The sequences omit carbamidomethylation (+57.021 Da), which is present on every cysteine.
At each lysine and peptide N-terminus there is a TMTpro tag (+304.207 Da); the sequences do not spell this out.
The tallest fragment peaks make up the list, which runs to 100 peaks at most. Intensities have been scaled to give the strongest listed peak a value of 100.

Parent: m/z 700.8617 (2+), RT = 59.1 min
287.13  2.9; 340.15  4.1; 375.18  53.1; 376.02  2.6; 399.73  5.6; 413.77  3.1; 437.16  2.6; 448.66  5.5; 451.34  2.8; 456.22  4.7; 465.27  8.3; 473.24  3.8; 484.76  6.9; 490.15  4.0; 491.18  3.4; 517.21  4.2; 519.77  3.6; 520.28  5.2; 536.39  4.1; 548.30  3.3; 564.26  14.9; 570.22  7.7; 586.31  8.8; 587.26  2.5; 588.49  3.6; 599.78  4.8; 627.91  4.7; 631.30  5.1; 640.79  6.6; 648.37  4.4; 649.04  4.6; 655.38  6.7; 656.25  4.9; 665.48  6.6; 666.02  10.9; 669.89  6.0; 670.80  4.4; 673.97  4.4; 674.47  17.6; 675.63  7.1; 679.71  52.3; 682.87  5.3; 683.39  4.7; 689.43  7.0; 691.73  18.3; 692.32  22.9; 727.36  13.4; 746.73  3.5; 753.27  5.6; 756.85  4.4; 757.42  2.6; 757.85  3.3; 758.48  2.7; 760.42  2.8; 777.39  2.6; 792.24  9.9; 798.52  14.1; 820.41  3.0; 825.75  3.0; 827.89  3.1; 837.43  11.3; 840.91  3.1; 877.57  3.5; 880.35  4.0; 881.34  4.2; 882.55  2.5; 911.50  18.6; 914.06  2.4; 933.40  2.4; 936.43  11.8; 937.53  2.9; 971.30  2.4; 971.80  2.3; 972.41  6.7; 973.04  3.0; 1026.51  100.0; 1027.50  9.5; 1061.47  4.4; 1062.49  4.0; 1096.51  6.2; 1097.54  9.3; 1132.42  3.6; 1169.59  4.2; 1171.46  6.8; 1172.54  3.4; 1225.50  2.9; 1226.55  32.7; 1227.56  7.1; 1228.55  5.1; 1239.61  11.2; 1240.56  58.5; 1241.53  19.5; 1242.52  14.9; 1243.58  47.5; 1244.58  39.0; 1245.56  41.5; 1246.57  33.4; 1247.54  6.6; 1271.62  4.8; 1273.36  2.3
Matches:
1. CVYALDAER: confident
Mods: only the fixed ones
Chemical formula: C54[13C]7H98N14[15N]2O19S
Precursor mass error: -0.1 ppm
Share of listed intensity explained: 38%
Backbone bonds with an ion: 8 of 8
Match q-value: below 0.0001
Observed mass: 1399.709 Da
Fragment assignments: y2-NH3 287.13; y3 375.18; y3 13C 376.02; a1 437.16; b1 465.27; y4 490.15; a2 536.39; b2 564.26; y5-NH3 586.31; y5-NH3 13C 587.26; y6 674.47; y6 13C 675.63; precursor-H2O(2+) 691.73; b3 727.36; b4 798.52; y7-NH3 820.41; y7 837.43; b5 911.50; y8 936.43; y8 13C 937.53; b6 1026.51; b6 13C 1027.50; b7 1097.54; b8 1226.55; b8 13C 1227.56

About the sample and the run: Species sampled: Streptomyces formicae. Enzyme used for proteolysis: trypsin. Instrument and fragmentation method: Orbitrap Eclipse, CID. Low-resolution MS/MS; allow 0.5 m/z on fragment masses.